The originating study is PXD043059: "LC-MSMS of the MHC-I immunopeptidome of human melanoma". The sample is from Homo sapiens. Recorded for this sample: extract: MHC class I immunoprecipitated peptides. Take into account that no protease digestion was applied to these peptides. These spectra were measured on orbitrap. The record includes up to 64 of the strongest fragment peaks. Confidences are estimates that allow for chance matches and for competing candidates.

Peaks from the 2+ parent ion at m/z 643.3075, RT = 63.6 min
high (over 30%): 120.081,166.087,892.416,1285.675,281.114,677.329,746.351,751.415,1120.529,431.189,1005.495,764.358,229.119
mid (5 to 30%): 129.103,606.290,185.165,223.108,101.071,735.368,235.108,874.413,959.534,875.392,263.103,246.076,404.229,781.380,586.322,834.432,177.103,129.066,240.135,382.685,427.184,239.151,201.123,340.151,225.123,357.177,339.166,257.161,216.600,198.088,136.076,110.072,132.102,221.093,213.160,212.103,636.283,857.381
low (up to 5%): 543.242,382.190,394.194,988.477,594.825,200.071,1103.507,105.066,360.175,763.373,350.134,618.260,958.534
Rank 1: KQFSDASQLDF
P(correct): 0.99
Formula: C57H84N14O20 | Error: +1.4 ppm | Matched intensity: 64% | Bonds covered: 8 of 10 | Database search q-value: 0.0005 | Taxon: Homo sapiens | Measured neutral mass: 1284.600 Da
Annotated peaks:
mz,ion
166.087,y1
281.114,y2
394.194,y3
257.161,b2
404.229,b3
606.290,b5
677.329,b6
339.166,b6++
764.358,b7
382.685,b7++
892.416,b8
1005.495,b9
1120.529,b10
263.103,y2-H2O
239.151,b2-H2O
240.135,b2-NH3
746.351,b7-H2O
874.413,b8-H2O
875.392,b8-NH3
988.477,b9-NH3
1103.507,b10-NH3
201.123,internal LD-CO
229.119,internal LD
235.108,internal FS
350.134,internal FSD
357.177,internal QLD
101.071,Imm-Q
120.081,Imm-F